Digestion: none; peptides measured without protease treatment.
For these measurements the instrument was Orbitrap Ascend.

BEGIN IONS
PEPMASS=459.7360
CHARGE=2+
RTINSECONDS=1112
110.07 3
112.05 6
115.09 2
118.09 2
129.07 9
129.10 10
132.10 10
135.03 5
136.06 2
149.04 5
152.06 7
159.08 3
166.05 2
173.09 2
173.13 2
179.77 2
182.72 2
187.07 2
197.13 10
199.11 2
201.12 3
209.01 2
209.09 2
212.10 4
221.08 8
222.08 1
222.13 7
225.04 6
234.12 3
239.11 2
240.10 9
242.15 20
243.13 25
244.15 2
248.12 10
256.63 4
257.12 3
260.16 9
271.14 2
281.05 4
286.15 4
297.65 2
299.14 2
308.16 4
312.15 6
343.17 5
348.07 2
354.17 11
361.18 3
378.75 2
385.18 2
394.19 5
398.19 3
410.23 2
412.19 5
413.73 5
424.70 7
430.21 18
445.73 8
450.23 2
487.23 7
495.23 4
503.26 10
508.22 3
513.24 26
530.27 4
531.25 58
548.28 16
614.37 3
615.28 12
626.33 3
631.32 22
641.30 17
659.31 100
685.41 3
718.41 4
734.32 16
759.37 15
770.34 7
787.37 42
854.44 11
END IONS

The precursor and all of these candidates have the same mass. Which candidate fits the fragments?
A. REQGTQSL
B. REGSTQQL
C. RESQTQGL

REGSTQQL, labeled B.

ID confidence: 0.99
Peak identities: 659.31 -> b6 | 531.25 -> b5 | 787.37 -> b7 | 513.24 -> b5-H2O | 243.13 -> y2-NH3 | 631.32 -> a6 | 242.15 -> y2-H2O | 430.21 -> b4 | 641.30 -> b6-H2O | 759.37 -> a7 | 503.26 -> a5 | 132.10 -> y1 | 260.16 -> y2 | 770.34 -> b7-NH3 | 412.19 -> b4-H2O | 343.17 -> b3 | 394.19 -> b7 2+ | 286.15 -> b2 | 257.12 -> b5-H2O 2+ | 159.08 -> int. EG-CO | 385.18 -> b7-H2O 2+ | 187.07 -> int. EG